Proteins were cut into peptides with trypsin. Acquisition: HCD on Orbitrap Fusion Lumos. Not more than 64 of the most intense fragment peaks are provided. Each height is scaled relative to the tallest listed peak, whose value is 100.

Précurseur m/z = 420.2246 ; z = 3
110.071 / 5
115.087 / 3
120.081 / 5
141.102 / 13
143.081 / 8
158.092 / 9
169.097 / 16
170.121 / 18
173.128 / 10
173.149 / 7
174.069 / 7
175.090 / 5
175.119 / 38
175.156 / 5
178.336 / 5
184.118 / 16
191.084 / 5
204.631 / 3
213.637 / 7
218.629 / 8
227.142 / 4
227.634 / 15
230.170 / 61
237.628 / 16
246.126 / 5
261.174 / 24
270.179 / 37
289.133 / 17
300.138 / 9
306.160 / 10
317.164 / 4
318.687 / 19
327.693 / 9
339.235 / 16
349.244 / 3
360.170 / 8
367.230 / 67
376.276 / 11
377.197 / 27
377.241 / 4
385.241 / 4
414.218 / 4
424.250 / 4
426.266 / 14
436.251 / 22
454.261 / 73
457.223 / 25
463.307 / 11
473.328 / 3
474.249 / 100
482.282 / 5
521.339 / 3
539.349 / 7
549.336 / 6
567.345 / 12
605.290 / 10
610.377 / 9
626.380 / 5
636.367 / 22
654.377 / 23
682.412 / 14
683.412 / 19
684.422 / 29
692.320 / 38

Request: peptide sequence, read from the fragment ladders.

Given a precursor m/z of 420.2246 and a charge of 3+, the neutral mass equals 1257.652 Da.

y-ion ladder, read starting at the C-terminus, from H2O plus a proton (19.018):
y1 175.119: +156.101 = R
y2 306.160: +131.041 = M
y3 377.197: +71.037 = A
y4 474.249: +97.052 = P
y5 605.290: +131.041 = M
y6 692.320: +87.030 = S
Spacing between the final y ion and MH+: 566.34 = an unassigned stretch

b series read N-terminus first; origin at a proton (1.007):
b1 367.230: +366.223 = H with the terminal +229.16
b2 454.261: +87.031 = S
b3 567.345: +113.084 = L/I
b4 654.377: +87.032 = S

matched_peptide = (tmt)-HSISMPAMR; calculated_mass = 1257.652 Da. The masses do not tell L from I, so that choice is not read from the ladders.

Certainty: secure
Fragment annotation: 474.249 y4; 454.261 b2; 367.230 b1; 230.170 intact tag; 692.320 y6; 175.119 y1; 377.197 y3; 457.223 y4-NH3; 654.377 b4; 436.251 b2-H2O; 636.367 b4-H2O; 318.687 b4-H2O 2+; 289.133 y2-NH3; 169.097 int. PA; 339.235 a1; 237.628 y4 2+; 184.118 b1 2+; 227.634 b2 2+; 426.266 a2; 141.102 int. PA-CO; 567.345 b3; 605.290 y5; 306.160 y2; 300.138 int. MPA; 158.092 y1-NH3; 327.693 b4 2+; 218.629 b2-H2O 2+; 360.170 y3-NH3; 539.349 a3; 549.336 b3-H2O; 110.071 immonium H; 626.380 a4; 414.218 precursor-H2O 3+